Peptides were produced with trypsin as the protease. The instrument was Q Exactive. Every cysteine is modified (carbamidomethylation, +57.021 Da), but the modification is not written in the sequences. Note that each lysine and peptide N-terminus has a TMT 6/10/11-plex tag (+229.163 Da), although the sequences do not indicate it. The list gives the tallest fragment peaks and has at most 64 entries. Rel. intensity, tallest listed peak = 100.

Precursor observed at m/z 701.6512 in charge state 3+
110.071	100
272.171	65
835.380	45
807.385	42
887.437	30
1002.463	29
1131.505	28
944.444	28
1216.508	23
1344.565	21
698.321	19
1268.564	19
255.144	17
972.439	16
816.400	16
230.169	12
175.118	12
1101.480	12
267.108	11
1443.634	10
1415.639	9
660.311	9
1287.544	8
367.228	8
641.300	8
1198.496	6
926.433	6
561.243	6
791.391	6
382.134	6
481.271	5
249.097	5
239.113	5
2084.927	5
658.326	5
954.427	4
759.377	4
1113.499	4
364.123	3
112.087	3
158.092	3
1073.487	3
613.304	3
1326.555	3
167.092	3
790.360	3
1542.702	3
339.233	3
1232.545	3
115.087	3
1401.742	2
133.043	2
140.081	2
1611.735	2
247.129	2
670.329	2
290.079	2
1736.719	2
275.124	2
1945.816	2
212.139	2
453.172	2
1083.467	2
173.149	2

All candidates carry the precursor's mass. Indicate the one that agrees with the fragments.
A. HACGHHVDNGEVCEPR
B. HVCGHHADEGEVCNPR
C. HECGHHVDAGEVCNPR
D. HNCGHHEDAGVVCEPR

D. Totals of matched b and y ions: 8 for A, 4 for B, 4 for C and 23 for D.

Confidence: 0.99
Matched peaks:
m/z 110.071: immonium H
m/z 112.087: immonium R-NH3
m/z 133.043: immonium C(cam)
m/z 158.092: y(1)-NH3
m/z 175.118: y(1)
m/z 230.169: whole tag
m/z 239.113: internal HE-CO
m/z 247.129: internal HH-CO
m/z 249.097: internal HE-H2O
m/z 255.144: y(2)-NH3
m/z 267.108: internal HE
m/z 272.171: y(2)
m/z 275.124: internal HH
m/z 290.079: internal CE
m/z 339.233: a(1)
m/z 364.123: internal HED-H2O
m/z 367.228: b(1)
m/z 382.134: internal HED
m/z 453.172: internal HEDA
m/z 481.271: b(2)
m/z 561.243: y(4)
m/z 613.304: a(3)
m/z 641.300: b(3)
m/z 660.311: y(5)
m/z 670.329: a(4)
m/z 698.321: b(4)
m/z 759.377: y(6)
m/z 807.385: a(5)
m/z 816.400: y(7)
m/z 835.380: b(5)
m/z 887.437: y(8)
m/z 944.444: a(6)
m/z 954.427: b(6)-H2O
m/z 972.439: b(6)
m/z 1002.463: y(9)
m/z 1073.487: a(7)
m/z 1083.467: b(7)-H2O
m/z 1101.480: b(7)
m/z 1113.499: y(10)-H2O
m/z 1131.505: y(10)
m/z 1198.496: b(8)-H2O
m/z 1216.508: b(8)
m/z 1268.564: y(11)
m/z 1287.544: b(9)
m/z 1326.555: b(10)-H2O
m/z 1344.565: b(10)
m/z 1415.639: a(11)
m/z 1443.634: b(11)
m/z 1542.702: b(12)
m/z 1736.719: y(15)